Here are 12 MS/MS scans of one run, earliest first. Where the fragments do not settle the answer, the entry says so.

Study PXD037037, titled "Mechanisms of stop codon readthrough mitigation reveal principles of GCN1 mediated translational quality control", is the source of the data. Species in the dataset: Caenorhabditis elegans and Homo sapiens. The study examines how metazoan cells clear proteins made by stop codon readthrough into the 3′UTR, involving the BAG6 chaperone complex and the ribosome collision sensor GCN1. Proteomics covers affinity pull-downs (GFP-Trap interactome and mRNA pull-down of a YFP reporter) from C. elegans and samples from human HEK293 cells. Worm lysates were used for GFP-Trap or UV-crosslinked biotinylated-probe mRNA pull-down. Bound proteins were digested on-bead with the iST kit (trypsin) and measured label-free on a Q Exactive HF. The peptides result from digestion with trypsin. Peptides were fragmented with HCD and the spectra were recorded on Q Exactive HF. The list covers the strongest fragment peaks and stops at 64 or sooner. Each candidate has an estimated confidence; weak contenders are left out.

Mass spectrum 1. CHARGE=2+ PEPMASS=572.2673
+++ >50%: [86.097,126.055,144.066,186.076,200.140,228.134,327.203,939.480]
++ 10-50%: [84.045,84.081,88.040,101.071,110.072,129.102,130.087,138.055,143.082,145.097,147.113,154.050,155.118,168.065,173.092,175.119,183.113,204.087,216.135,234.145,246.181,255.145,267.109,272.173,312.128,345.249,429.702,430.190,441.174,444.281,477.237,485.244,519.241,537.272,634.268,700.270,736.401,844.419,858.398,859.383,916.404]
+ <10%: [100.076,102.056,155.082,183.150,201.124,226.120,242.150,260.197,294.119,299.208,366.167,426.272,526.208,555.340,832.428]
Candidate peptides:
1. NIGPQN[+0.9840]DQEK 95%
Mods: deamidation on N6
Calculated mass: 1142.5204 Da
Bond coverage: 5 of 9
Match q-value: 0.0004
Peaks accounted for:
m/z 84.045: immonium E-H2O
m/z 84.081: immonium K-NH3
m/z 86.097: immonium L/I
m/z 88.040: immonium D
m/z 101.071: immonium Q
m/z 102.056: immonium E
m/z 129.102: y1-H2O
m/z 130.087: y1-NH3
m/z 147.113: y1
m/z 200.140: a2
m/z 228.134: b2
m/z 430.190: y7²⁺
m/z 519.241: y4
m/z 634.268: y5
m/z 859.383: y7
m/z 916.404: y8

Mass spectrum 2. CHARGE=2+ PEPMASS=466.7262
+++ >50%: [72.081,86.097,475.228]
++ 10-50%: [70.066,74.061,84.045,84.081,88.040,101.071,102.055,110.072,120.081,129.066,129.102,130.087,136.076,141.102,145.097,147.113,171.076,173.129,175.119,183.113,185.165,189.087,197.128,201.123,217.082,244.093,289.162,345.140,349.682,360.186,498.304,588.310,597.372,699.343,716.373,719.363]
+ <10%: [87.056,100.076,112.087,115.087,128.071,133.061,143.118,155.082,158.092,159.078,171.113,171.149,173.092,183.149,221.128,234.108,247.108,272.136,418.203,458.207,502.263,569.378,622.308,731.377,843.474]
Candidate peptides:
1. TDQLGEGGR 99%
Mods: none
Calculated mass: 931.4359 Da
Bond coverage: 6 of 8
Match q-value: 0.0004
Peaks accounted for:
m/z 74.061: a1
m/z 84.045: immonium E-H2O
m/z 86.097: immonium L/I
m/z 88.040: immonium D
m/z 101.071: immonium Q
m/z 102.055: immonium E
m/z 112.087: immonium R-NH3
m/z 158.092: y1-NH3
m/z 175.119: y1
m/z 189.087: a2
m/z 217.082: b2
m/z 244.093: int GEG
m/z 272.136: y3-NH3
m/z 289.162: y3
m/z 345.140: b3
m/z 349.682: y7-H2O²⁺
m/z 418.203: y4
m/z 475.228: y5
m/z 588.310: y6
m/z 699.343: y7-NH3
m/z 716.373: y7

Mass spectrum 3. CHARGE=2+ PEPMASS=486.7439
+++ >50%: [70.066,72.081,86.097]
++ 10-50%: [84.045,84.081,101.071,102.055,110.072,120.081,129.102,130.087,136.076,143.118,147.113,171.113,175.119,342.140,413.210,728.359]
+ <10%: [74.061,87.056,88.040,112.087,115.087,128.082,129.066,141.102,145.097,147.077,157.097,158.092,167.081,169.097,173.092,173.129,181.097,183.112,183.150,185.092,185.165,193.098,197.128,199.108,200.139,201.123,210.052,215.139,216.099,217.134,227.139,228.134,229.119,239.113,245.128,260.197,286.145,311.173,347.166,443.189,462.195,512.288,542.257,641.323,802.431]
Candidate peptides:
1. FPSVVTHGE 90%
Mods: none
Calculated mass: 971.4712 Da
Bond coverage: 6 of 8
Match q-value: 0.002
Peaks accounted for:
m/z 70.066: immonium P
m/z 72.081: immonium V
m/z 74.061: immonium T
m/z 84.045: immonium E-H2O
m/z 102.055: immonium E
m/z 110.072: immonium H
m/z 120.081: immonium F
m/z 217.134: a2
m/z 245.128: b2
m/z 342.140: y3
m/z 413.210: b8²⁺
m/z 443.189: y4
m/z 512.288: b5-H2O
m/z 542.257: y5
m/z 641.323: y6
m/z 728.359: y7

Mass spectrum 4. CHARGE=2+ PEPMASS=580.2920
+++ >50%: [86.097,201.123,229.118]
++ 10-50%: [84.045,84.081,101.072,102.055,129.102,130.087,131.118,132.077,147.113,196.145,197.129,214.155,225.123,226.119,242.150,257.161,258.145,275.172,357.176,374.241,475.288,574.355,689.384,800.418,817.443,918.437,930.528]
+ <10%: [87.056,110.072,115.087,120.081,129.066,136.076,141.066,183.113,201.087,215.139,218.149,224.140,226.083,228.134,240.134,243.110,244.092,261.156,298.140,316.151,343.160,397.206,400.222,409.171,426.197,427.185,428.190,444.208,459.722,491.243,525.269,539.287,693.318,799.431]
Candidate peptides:
1. QLPQW[+15.9949]TENK 80%
2. QLPNVMSDGAK 10%
The evidence is split between these peptides.
Peaks accounted for (first sequence):
m/z 84.045: immonium E-H2O
m/z 84.081: immonium K-NH3
m/z 86.097: immonium L/I
m/z 87.056: immonium N
m/z 101.072: a1
m/z 102.055: immonium E
m/z 129.102: y1-H2O
m/z 130.087: y1-NH3
m/z 147.113: y1
m/z 214.155: a2
m/z 224.140: b2-H2O
m/z 225.123: b2-NH3
m/z 242.150: b2
m/z 261.156: y2
m/z 428.190: int PQW[+15.9949]
m/z 459.722: y7²⁺
m/z 491.243: y4
m/z 693.318: y5
m/z 918.437: y7

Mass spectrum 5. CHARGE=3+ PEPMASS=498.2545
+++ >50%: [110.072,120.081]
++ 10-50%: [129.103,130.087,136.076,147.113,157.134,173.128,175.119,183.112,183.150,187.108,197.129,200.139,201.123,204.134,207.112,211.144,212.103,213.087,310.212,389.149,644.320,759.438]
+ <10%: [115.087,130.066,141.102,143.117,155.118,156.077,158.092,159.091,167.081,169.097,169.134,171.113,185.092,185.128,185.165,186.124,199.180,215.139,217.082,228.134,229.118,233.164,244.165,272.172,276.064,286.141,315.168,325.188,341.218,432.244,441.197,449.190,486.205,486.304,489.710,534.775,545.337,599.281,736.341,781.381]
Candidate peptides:
1. PLC[+57.0215]DLLHPDVEGK 99%
Mods: carbamidomethylation on C3
Calculated mass: 1491.7392 Da
Bond coverage: 8 of 12
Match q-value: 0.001
Peaks accounted for:
m/z 110.072: immonium H
m/z 129.103: y1-H2O
m/z 130.087: y1-NH3
m/z 147.113: y1
m/z 183.150: a2
m/z 186.124: y2-H2O
m/z 187.108: y2-NH3
m/z 204.134: y2
m/z 211.144: b2
m/z 286.141: int VEG
m/z 315.168: y3-H2O
m/z 389.149: int LC[+57.0215]D
m/z 432.244: y4
m/z 441.197: int PDVE
m/z 486.205: b4
m/z 599.281: b5
m/z 644.320: y6
m/z 781.381: y7

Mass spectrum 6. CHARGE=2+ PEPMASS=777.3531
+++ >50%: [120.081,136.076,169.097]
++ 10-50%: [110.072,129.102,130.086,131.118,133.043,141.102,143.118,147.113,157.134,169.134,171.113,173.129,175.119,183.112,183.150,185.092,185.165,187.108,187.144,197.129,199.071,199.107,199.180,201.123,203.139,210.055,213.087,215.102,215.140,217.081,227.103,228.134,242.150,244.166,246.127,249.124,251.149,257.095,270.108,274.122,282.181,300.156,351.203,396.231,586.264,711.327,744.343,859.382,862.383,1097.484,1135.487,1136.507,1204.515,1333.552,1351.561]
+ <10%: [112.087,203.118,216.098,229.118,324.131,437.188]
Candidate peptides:
1. LC[+57.0215]YVAHDFESELA 85%
Mods: carbamidomethylation on C2
Calculated mass: 1552.6868 Da
Bond coverage: 6 of 12
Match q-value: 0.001
Peaks accounted for:
m/z 110.072: immonium H
m/z 120.081: immonium F
m/z 133.043: immonium C(cam)
m/z 136.076: immonium Y
m/z 203.139: y2
m/z 246.127: a2
m/z 274.122: b2
m/z 324.131: int AHD
m/z 437.188: b3
m/z 744.343: b6
m/z 859.382: b7
m/z 1135.487: b9
m/z 1204.515: b10-H2O
m/z 1333.552: b11-H2O
m/z 1351.561: b11

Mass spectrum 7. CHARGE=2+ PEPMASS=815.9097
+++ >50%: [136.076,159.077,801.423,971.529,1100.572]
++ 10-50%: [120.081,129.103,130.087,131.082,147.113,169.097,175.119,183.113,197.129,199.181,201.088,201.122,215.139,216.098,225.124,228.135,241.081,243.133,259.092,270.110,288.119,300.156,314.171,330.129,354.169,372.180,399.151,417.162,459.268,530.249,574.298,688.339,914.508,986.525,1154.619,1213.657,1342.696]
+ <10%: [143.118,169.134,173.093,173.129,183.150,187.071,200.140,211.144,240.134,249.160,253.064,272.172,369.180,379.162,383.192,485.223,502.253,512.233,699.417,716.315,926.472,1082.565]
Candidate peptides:
1. SAEELEGIINDANVR selected as M+1 99%
Mods: none
Calculated mass: 1628.8006 Da
Bond coverage: 11 of 14
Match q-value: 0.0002
Peaks accounted for:
m/z 131.082: a2
m/z 159.077: b2
m/z 173.093: int AE-CO
m/z 175.119: y1
m/z 187.071: int EG
m/z 200.140: int IN-CO
m/z 201.088: int AE
m/z 215.139: int EL-CO
m/z 225.124: int EL-H2O
m/z 228.135: int IN
m/z 241.081: int EE-H2O
m/z 243.133: int EL
m/z 259.092: int EE
m/z 270.110: b3-H2O
m/z 288.119: b3
m/z 300.156: int LEG
m/z 330.129: int AEE
m/z 354.169: int EEL-H2O
m/z 372.180: int EEL
m/z 399.151: b4-H2O
m/z 417.162: b4
m/z 459.268: y4
m/z 502.253: a5
m/z 512.233: b5-H2O
m/z 530.249: b5
m/z 574.298: y5
m/z 688.339: y6
m/z 716.315: b7
m/z 801.423: y7
m/z 914.508: y8
m/z 971.529: y9
m/z 1082.565: y10-H2O
m/z 1100.572: y10
m/z 1213.657: y11
m/z 1342.696: y12

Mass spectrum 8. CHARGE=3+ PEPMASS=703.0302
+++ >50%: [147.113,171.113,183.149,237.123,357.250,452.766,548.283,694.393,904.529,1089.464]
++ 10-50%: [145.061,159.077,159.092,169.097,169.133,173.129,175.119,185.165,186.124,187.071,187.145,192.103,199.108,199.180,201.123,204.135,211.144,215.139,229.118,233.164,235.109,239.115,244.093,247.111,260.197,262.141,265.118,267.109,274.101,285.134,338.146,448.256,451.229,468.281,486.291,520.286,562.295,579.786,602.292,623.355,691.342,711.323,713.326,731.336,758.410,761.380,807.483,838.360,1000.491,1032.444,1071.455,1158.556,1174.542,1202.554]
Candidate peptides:
1. YTIDHTWDGLPLAHEPIK selected as M+1 99%
Mods: none
Calculated mass: 2105.0582 Da
Bond coverage: 11 of 17
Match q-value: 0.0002
Peaks accounted for:
m/z 147.113: y1
m/z 159.092: immonium W
m/z 171.113: int GL
m/z 183.149: int LP-CO
m/z 187.145: int TI-CO
m/z 201.123: int ID-CO
m/z 211.144: int LP
m/z 215.139: int TI
m/z 229.118: int ID
m/z 237.123: a2
m/z 239.115: int HT
m/z 247.111: b2-H2O
m/z 260.197: y2
m/z 265.118: b2
m/z 267.109: int HE
m/z 338.146: int AHE
m/z 357.250: y3
m/z 451.229: int LAHE
m/z 452.766: y8²⁺
m/z 468.281: y4-H2O
m/z 486.291: y4
m/z 548.283: int PLAHE
m/z 623.355: y5
m/z 694.393: y6
m/z 713.326: b6-H2O
m/z 731.336: b6
m/z 904.529: y8
m/z 1032.444: b8
m/z 1071.455: b9-H2O
m/z 1089.464: b9
m/z 1202.554: b10

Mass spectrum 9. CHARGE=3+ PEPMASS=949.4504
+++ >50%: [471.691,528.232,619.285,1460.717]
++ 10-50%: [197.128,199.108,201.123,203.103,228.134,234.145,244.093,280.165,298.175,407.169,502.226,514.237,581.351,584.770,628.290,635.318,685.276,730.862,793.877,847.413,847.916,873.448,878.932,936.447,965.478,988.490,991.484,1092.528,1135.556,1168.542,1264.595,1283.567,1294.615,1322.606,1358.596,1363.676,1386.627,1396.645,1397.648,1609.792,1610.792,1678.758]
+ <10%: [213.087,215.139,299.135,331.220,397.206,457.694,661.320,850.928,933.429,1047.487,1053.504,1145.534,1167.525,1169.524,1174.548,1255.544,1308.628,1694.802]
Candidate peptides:
1. M[+15.9949]N[+0.9840]REHQELLSMPVEFDYEHGLVR 85%
2. MN[+0.9840]REH[+15.9949]QELLSMPVEFDYEHGLVR 10%
Same sequence; the site is what is uncertain.
Mods: oxidation on M1 and deamidation on N2
Calculated mass: 2845.3163 Da
Bond coverage: 11 of 22
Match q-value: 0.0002
Peaks accounted for (first sequence):
m/z 197.128: int PV
m/z 201.123: int LS
m/z 407.169: b6²⁺
m/z 471.691: b7²⁺
m/z 528.232: b8²⁺
m/z 581.351: y5
m/z 584.770: b9²⁺
m/z 619.285: b10-H2O²⁺
m/z 628.290: b10²⁺
m/z 685.276: b5
m/z 730.862: y12²⁺
m/z 988.490: y8
m/z 1135.556: y9
m/z 1168.542: b9
m/z 1264.595: y10
m/z 1460.717: y12

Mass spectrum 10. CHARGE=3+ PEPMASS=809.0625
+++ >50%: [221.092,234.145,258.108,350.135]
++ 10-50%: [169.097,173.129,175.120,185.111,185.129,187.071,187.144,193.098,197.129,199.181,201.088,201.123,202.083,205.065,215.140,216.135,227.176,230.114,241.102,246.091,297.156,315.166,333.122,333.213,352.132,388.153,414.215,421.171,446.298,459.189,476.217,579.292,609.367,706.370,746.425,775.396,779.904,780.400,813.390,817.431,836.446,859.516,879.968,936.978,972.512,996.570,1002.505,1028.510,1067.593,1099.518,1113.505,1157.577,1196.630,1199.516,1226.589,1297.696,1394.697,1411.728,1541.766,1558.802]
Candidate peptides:
1. YGEAMNSLFNTEAHLHYIVSK selected as M+1 99%
Mods: none
Calculated mass: 2423.1580 Da
Bond coverage: 18 of 20
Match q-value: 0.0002
Peaks accounted for:
m/z 173.129: int SL-CO
m/z 187.071: int GE
m/z 193.098: a2
m/z 201.088: int EA
m/z 201.123: int SL
m/z 202.083: int NS
m/z 215.140: y4-NH3²⁺
m/z 216.135: y2-H2O
m/z 221.092: b2
m/z 234.145: y2
m/z 246.091: int MN
m/z 258.108: int GEA
m/z 297.156: int NSL-H2O
m/z 315.166: int NSL
m/z 333.122: int MNS
m/z 333.213: y3
m/z 350.135: b3
m/z 414.215: int LHY
m/z 421.171: b4
m/z 446.298: y4
m/z 609.367: y5
m/z 706.370: y12²⁺
m/z 746.425: y6
m/z 779.904: y13²⁺
m/z 780.400: y13²⁺ iso1
m/z 836.446: y14²⁺
m/z 859.516: y7
m/z 879.968: y15²⁺
m/z 936.978: y16²⁺
m/z 996.570: y8
m/z 1002.505: y17²⁺
m/z 1067.593: y9
m/z 1196.630: y10
m/z 1297.696: y11
m/z 1394.697: y12-NH3
m/z 1411.728: y12
m/z 1541.766: y13-NH3
m/z 1558.802: y13

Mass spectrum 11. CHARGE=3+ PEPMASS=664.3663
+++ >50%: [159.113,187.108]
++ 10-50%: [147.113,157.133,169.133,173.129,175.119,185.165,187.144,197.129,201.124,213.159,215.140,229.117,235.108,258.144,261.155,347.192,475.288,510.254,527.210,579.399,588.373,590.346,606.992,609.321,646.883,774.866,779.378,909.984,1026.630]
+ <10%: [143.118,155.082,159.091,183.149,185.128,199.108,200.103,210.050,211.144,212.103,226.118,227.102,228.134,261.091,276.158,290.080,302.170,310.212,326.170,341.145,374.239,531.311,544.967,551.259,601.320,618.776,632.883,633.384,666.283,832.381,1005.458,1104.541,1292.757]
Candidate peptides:
1. SVVEN[+0.9840]GHQLPEVILTINK 75%
2. SVVENGHQ[+0.9840]LPEVILTINK 5%
Same sequence; the site is what is uncertain.
Peaks accounted for (first sequence):
m/z 147.113: y1
m/z 159.113: a2
m/z 187.108: b2
m/z 261.155: y2
m/z 326.170: int PEV
m/z 374.239: y3
m/z 475.288: y4
m/z 588.373: y5
m/z 1026.630: y9

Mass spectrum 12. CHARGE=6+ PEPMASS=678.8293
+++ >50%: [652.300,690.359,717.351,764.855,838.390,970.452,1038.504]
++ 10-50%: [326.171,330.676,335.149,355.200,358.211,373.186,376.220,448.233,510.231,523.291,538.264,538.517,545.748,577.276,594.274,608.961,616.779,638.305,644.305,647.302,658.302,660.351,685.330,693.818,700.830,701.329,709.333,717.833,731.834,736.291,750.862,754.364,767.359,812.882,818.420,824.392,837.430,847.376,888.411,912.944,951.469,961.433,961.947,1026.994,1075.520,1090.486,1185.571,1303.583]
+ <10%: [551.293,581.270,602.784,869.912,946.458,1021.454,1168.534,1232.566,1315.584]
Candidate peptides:
1. AAAPEKPDAEHDAPQFIEPLDSIDRMEFQSAHFQTK selected as M+1 90%
Mods: none
Calculated mass: 4065.9167 Da
Bond coverage: 16 of 35
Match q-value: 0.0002
Peaks accounted for:
m/z 326.171: int PLD
m/z 330.676: y5²⁺
m/z 355.200: int PEK
m/z 358.211: y3-H2O
m/z 373.186: b11³⁺
m/z 376.220: y3
m/z 510.231: b15³⁺
m/z 523.291: y4
m/z 538.264: y9-H2O²⁺
m/z 551.293: b6-NH3
m/z 602.784: y10-H2O²⁺
m/z 608.961: y15³⁺
m/z 616.779: b12²⁺
m/z 647.302: y16³⁺
m/z 652.300: b13²⁺
m/z 660.351: y5
m/z 700.830: b14²⁺
m/z 701.329: b14²⁺ iso1
m/z 717.351: y18³⁺
m/z 764.855: b15²⁺
m/z 812.882: y13²⁺
m/z 818.420: y7
m/z 838.390: b16²⁺
m/z 912.944: y15²⁺
m/z 946.458: y8
m/z 961.433: y16-H2O²⁺
m/z 961.947: y16-NH3²⁺
m/z 970.452: y16²⁺
m/z 1026.994: y17²⁺
m/z 1075.520: y18²⁺
m/z 1232.566: b12
m/z 1303.583: b13